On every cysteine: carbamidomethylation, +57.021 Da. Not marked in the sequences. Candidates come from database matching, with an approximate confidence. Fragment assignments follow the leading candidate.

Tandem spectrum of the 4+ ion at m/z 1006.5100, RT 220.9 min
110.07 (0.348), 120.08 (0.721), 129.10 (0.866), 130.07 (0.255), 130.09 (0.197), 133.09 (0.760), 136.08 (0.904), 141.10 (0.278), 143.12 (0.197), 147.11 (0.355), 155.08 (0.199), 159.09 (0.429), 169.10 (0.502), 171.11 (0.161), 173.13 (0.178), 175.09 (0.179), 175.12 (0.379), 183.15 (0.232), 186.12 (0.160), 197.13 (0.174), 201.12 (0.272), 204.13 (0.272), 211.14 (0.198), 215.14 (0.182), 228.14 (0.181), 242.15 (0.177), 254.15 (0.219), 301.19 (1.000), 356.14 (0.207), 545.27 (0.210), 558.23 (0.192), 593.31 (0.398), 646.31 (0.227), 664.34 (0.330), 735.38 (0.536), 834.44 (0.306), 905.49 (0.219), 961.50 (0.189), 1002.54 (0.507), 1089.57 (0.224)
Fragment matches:
| m/z | ion |
|---|---|
| 136.08 | imm Y |
| 159.09 | imm W |
| 175.12 | y1 |
| 228.14 | internal LGG |
| 242.15 | internal AVA |
| 593.31 | y5 |
| 664.34 | y6 |
| 735.38 | y7 |
| 834.44 | y8 |
| 905.49 | y9 |
| 1002.54 | y10 |
| 1089.57 | y11 |
Candidates, best first:
- [Carbamyl]-PEEWSQWLGGSSWPGYVRPLPPAAIESPAVAAPAYSR (confidence 60%)

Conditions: Species of origin: Homo sapiens. Recorded for this sample: strain: HUVEC (primary human umbilical vein endothelial cells); material: endothelial cells; treatment: interleukin 1-beta; extract: cytoplasmic fraction; method: Q Exactive, data-dependent acquisition, label-free. Ions fragmented via HCD.